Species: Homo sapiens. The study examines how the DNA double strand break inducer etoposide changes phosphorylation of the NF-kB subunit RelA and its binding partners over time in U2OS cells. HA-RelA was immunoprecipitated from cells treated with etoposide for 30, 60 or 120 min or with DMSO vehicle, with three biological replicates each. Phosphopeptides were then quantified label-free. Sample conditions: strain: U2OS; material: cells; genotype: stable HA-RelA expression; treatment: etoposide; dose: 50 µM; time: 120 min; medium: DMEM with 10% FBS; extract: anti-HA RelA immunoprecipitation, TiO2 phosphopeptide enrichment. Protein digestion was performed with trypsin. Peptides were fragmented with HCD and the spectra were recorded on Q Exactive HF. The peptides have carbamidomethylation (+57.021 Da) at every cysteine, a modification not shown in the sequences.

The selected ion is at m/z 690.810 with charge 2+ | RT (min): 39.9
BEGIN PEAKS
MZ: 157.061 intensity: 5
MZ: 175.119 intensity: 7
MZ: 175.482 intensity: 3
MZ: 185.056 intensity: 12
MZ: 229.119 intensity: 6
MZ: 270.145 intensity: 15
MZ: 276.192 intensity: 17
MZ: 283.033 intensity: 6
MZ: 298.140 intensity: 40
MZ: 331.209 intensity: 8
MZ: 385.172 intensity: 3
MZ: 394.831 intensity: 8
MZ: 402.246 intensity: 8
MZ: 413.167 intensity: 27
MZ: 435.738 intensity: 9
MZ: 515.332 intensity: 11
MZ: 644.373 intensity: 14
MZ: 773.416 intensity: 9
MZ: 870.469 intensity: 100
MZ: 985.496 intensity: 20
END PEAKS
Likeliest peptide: S[+79.9663]DLDPEELAGVR (0.99)
Monoisotopic mass: 1379.5970 Da; Intensity explained: 84%; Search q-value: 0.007; Species: Homo sapiens; Termini: one end was not made by the enzyme; Residues the ladder does not order: S1-D2, G10-V11
Fragment ions: 175.119: y1, 185.056: b2-H3PO4, 229.119: int(DL), 283.033: b2, 298.140: b3-H3PO4, 331.209: y3, 402.246: y4, 413.167: b4-H3PO4, 435.738: y8^2, 515.332: y5, 644.373: y6, 773.416: y7, 870.469: y8, 985.496: y9